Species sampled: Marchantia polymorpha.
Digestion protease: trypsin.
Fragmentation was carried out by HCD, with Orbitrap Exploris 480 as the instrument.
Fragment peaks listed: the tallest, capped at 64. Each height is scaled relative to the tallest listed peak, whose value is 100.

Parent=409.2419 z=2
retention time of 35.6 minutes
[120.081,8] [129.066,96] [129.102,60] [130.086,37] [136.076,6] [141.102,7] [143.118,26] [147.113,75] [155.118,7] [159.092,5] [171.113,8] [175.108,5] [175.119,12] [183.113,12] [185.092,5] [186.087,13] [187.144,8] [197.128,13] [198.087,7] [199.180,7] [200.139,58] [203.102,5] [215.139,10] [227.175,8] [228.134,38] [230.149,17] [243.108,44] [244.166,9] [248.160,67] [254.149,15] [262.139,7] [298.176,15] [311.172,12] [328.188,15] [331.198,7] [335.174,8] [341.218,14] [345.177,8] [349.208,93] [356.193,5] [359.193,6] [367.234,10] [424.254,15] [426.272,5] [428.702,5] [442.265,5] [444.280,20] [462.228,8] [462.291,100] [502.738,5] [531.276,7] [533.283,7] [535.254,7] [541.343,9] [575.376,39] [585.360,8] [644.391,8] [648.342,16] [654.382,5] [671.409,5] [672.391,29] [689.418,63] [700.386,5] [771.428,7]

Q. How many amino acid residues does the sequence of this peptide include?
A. It has 8 residues.

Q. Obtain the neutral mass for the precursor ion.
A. 816.469 Da, which is the difference m/z − 1.00728 multiplied by 2.

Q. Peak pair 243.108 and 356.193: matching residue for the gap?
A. Gap of 113.085 observed, consistent with residue mass 113.084 for leucine or isoleucine (L/I).

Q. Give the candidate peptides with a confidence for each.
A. GANILTTK
Conf.: 0.99

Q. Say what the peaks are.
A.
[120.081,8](?) [129.066,96](b2) [129.102,60](y1-H2O) [130.086,37](y1-NH3) [136.076,6](?) [141.102,7](?) [143.118,26](?) [147.113,75](y1) [155.118,7](?) [159.092,5](?) [171.113,8](?) [175.108,5](int. TT-CO) [175.119,12](?) [183.113,12](?) [185.092,5](int. TT-H2O) [186.087,13](int. AN) [187.144,8](int. LT-CO) [197.128,13](int. LT-H2O) [198.087,7](?) [199.180,7](int. IL-CO) [200.139,58](int. NI-CO) [203.102,5](int. TT) [215.139,10](int. LT) [227.175,8](int. IL) [228.134,38](int. NI) [230.149,17](y2-H2O) [243.108,44](b3) [244.166,9](?) [248.160,67](y2) [254.149,15](?) [262.139,7](?) [298.176,15](?) [311.172,12](?) [328.188,15](?) [331.198,7](y3-H2O) [335.174,8](?) [341.218,14](int. NIL) [345.177,8](?) [349.208,93](y3) [356.193,5](b4) [359.193,6](?) [367.234,10](?) [424.254,15](?) [426.272,5](?) [428.702,5](?) [442.265,5](int. NILT) [444.280,20](y4-H2O) [462.228,8](?) [462.291,100](y4) [502.738,5](?) [531.276,7](?) [533.283,7](?) [535.254,7](?) [541.343,9](?) [575.376,39](y5) [585.360,8](?) [644.391,8](?) [648.342,16](?) [654.382,5](?) [671.409,5](y6-H2O) [672.391,29](y6-NH3) [689.418,63](y6) [700.386,5](?) [771.428,7](?)

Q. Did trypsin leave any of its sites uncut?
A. Count: 0.

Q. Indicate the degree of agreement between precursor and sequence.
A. Error -1.6 ppm vs. calculated m/z 409.2425.